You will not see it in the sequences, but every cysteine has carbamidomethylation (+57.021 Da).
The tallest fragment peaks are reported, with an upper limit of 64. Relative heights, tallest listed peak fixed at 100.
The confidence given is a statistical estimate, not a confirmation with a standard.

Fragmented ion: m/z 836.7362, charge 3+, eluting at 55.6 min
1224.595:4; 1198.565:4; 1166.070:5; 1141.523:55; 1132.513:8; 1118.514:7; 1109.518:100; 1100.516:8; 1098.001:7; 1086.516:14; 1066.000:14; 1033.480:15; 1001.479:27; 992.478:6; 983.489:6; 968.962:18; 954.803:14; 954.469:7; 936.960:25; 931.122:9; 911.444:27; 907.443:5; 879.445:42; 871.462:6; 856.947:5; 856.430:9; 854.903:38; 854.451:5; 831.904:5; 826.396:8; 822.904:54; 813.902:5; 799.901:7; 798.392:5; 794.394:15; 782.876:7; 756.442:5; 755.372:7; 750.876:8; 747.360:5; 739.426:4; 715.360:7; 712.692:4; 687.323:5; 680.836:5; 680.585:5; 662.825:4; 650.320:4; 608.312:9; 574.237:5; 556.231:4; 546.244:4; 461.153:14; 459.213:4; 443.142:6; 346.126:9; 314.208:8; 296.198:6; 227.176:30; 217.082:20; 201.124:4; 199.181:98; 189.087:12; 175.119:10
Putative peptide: unidentified

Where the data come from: The biological material was derived from Homo sapiens. Myc-BRD4 immunoprecipitated from transfected HEK293T, SDS-PAGE band excised, in-gel trypsin digestion; nanoLC C18 (50 cm) 180 min gradient on Orbitrap Fusion Lumos, DDA with alternating HCD/ETD. Sample conditions: strain: HEK293T; material: Myc-BRD4 immunoprecipitate gel band; genotype: overexpression of Myc-BRD4. The enzyme used for digestion was trypsin. Acquisition: HCD on Orbitrap Fusion Lumos.